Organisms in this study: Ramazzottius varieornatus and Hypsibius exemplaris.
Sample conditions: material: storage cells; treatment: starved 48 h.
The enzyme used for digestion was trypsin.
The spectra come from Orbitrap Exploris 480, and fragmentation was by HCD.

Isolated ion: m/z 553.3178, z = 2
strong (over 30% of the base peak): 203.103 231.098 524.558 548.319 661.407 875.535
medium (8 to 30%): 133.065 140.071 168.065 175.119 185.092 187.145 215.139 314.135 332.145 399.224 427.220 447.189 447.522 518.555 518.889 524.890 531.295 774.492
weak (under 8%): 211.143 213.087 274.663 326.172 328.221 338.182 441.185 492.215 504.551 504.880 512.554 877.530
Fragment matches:
175.119	y1 +R
338.182	y2 +Y
548.319	y4 +PL
274.663	y4^2+
661.407	y5 +L
774.492	y6 +L
875.535	y7 +T
231.098	b2 +TE
332.145	b3 +T
531.295	y4-NH3
213.087	b2-H2O
314.135	b3-H2O
427.220	b4-H2O
203.103	a2
187.145	int. TL-CO
211.143	int. LP
215.139	int. TL
328.221	int. TLL
Peptide call: TETLLPLYR - high, 99%
Mods: none | Calculated mass: 1104.6179 Da | Intensity explained: 68% | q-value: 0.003 | Protein's organism: Ramazzottius varieornatus | Order not fixed by the main ion series: T1-E2, P6-L7